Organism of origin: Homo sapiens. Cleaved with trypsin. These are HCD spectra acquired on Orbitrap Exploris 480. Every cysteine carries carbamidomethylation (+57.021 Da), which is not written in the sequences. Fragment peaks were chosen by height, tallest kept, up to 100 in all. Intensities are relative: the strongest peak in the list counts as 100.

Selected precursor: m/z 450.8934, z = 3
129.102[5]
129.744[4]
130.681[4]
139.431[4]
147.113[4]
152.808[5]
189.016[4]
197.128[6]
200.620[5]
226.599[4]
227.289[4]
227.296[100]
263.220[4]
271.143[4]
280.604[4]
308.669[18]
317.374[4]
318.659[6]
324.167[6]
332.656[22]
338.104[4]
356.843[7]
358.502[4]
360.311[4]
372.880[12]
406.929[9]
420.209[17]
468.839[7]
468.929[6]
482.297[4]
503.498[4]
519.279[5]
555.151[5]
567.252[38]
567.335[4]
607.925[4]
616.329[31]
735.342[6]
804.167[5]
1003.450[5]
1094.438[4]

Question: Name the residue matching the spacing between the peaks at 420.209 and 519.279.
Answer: The interval measures 99.070 and matches valine (V), residue mass 99.068.

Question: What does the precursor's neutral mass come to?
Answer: That works out to 1349.658 Da: (m/z − 1.00728) × 3.

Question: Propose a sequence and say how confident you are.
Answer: SVHN[+0.9840]GAPAPVSGEK
P(correct): 95%
Runners-up: n/a

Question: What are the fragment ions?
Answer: 567.25 (b6) | 616.33 (y6) | 332.66 (b7(2+)) | 308.67 (y6(2+)) | 420.21 (y4) | 735.34 (b8) | 324.17 (b3) | 129.10 (y1-H2O) | 519.28 (y5) | 147.11 (y1)

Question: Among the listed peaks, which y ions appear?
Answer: y1, y4, y5 and y6.

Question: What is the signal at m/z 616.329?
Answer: m/z 616.329 is due to y6, that is, the last 6 residues (PVSGEK), charge 1+.

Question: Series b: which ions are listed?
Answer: b3, b6, b7 and b8.

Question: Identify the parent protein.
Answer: Collagen alpha-3(VI) chain (COL6A3, P12111), residues 1015 to 1028.